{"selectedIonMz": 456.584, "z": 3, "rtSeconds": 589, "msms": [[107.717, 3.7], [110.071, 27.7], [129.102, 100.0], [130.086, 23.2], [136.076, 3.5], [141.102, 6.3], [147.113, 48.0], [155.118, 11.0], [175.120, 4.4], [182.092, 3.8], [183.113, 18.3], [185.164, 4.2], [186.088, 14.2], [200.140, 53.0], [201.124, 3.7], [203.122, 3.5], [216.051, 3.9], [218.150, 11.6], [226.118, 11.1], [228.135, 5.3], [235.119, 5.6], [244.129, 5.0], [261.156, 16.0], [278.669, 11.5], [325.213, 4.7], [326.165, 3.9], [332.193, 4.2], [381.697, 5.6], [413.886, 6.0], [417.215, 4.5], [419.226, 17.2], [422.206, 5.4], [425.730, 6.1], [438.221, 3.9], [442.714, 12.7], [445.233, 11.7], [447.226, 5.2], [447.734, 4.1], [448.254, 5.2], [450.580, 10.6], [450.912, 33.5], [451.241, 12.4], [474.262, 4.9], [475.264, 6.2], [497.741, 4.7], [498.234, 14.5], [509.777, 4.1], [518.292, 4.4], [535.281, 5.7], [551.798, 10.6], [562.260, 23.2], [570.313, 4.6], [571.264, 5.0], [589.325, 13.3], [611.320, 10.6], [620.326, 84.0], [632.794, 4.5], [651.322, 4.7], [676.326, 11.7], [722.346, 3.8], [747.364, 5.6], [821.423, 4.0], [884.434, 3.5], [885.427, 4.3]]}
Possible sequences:
- KHRIEDAVSNAK (prob. 0.99)
Modified residues: none | Monoisotopic mass: 1366.7317 Da | Bond coverage: 8 of 11 | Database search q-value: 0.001 | Precursor neutral mass: 1366.730 Da
Annotated peaks: 110.071 = imm H, 129.102 = y1-H2O, 130.086 = y1-NH3, 147.113 = y1, 186.088 = int. NA, 200.140 = y2-H2O, 201.124 = y2-NH3, 203.122 = b3-NH3²⁺, 218.150 = y2, 332.193 = y3, 381.697 = b6-NH3²⁺, 413.886 = y11³⁺, 417.215 = b7-NH3²⁺, 419.226 = y4, 425.730 = b7²⁺, 450.580 = precursor-H2O³⁺, 450.912 = precursor-NH3³⁺, 475.264 = b8²⁺, 509.777 = b9-H2O²⁺, 518.292 = y5, 551.798 = y10²⁺, 589.325 = y6, 611.320 = b11²⁺, 620.326 = y11²⁺

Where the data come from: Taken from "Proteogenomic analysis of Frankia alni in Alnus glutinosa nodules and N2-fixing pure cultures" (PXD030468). Derived from Frankia alni. Pellets lysed in LDS buffer with bead-beating, short SDS-PAGE, single-band in-gel reduction, iodoacetamide alkylation and trypsin digestion. NanoLC C18 60 min gradient on a Q Exactive HF, Top20 data-dependent acquisition, spectral counting. Enzyme: trypsin. Note that the instrument was Q Exactive HF.